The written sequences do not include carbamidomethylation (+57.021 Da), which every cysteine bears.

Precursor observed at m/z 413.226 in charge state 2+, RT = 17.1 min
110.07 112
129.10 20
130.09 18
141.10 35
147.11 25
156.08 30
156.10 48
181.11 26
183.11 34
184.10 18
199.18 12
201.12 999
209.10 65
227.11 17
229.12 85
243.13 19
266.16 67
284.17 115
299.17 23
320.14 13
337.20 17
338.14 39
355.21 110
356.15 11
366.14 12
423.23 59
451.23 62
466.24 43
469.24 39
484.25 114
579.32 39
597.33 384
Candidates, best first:
1. DILEAHK (0.99)
Modified residues: none
Theoretical neutral mass: 824.4392 Da
Bond coverage: 5 of 6
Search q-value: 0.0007
Precursor neutral mass: 824.437 Da
Marked peaks:
110.07: imm H
129.10: y1-H2O
130.09: y1-NH3
147.11: y1
181.11: int. AH-CO
201.12: a2
209.10: int. AH
229.12: b2
243.13: int. LE
266.16: y2-H2O
284.17: y2
299.17: y5(2+)
320.14: int. EAH-H2O
337.20: y3-H2O
338.14: int. EAH
355.21: y3
451.23: int. LEAH
466.24: y4-H2O
484.25: y4
579.32: y5-H2O
597.33: y5

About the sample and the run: Percoll-gradient chloroplasts from rosette leaves; lysis with PreOmics iST buffer, S-trap trypsin digestion; nanoLC (EASY-nLC 1200, Aurora 25 cm C18, 160 min gradient) on Q Exactive HF, positive ESI, data-dependent top-12 MS/MS; label-free quantification. Experimental condition: organism: Arabidopsis thaliana; strain: Col-0; material: purified chloroplasts from rosette leaves; time: about 9 weeks after sowing; medium: potting mix, short day (10 h light); extract: PreOmics iST lysis, S-trap tryptic digest. Protein digestion was performed with trypsin. Instrument used: Q Exactive HF. Fragmentation used: HCD.